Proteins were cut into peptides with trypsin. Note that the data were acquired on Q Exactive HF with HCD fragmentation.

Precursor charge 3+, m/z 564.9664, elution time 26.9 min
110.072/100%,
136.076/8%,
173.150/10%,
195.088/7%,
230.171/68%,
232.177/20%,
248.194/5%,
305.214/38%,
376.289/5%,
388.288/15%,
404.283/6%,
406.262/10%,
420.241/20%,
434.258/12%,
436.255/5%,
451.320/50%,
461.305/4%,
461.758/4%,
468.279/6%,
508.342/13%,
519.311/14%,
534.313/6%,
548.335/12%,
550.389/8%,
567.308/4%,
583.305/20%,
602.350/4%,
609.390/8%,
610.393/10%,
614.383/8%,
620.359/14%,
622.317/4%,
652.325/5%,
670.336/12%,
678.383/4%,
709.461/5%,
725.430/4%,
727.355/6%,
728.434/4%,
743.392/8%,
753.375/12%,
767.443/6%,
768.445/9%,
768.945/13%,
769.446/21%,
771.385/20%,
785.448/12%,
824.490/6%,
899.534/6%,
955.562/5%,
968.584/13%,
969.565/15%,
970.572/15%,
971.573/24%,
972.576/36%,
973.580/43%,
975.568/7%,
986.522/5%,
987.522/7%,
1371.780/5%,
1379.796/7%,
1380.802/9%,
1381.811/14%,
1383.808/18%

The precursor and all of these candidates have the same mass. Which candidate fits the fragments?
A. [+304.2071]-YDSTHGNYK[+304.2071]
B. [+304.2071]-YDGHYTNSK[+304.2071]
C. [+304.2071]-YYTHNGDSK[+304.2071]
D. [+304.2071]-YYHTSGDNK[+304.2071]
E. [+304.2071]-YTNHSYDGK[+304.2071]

A, i.e. [+304.2071]-YDSTHGNYK[+304.2071].

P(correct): 99%
Explained peaks:
* 110.072 = immonium H
* 451.320 = y(1)
* 305.214 = whole tag
* 771.385 = b(4)
* 583.305 = b(2)
* 785.448 = y(4)
* 670.336 = b(3)
* 753.375 = b(4)-H2O
* 743.392 = a(4)
* 136.076 = immonium Y
* 614.383 = y(2)
* 767.443 = y(4)-H2O
* 468.279 = b(1)
* 652.325 = b(3)-H2O
* 461.758 = y(5)^2